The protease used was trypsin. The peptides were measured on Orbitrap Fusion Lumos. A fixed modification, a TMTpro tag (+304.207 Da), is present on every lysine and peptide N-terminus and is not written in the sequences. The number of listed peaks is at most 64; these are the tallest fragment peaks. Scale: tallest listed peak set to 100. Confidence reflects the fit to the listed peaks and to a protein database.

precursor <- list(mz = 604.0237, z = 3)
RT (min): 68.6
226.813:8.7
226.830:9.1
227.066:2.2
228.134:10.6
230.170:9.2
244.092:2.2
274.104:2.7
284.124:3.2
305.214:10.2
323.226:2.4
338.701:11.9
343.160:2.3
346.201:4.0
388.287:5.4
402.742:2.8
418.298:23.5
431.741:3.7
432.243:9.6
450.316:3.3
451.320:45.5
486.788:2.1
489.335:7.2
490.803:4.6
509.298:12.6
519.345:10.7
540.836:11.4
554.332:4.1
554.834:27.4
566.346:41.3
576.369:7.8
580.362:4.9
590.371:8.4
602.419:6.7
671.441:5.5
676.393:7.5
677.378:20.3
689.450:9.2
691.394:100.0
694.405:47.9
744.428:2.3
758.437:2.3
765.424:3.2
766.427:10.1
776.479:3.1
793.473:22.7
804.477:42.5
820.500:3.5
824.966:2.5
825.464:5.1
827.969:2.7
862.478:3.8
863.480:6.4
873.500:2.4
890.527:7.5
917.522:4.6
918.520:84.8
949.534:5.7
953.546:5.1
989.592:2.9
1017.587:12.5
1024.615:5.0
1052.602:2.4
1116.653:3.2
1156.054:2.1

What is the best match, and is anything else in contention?
LTGDLNVVQDK
Estimated probability: 99%
Runners-up: none found

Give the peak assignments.
  228.134 int(LN)
  244.092 int(QD)
  274.104 int(TGD)
  305.214 tag ion
  338.701 y3-H2O 2+
  343.160 int(DLN)
  418.298 b1
  451.320 y1
  519.345 b2
  566.346 y2
  576.369 b3
  676.393 y3-H2O
  677.378 y3-NH3
  691.394 b4
  694.405 y3
  776.479 a5
  793.473 y4
  804.477 b5
  890.527 a6
  918.520 b6
  989.592 a7
  1017.587 b7
  1116.653 b8

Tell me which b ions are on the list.
b1, b2, b3, b4, b5, b6, b7 and b8.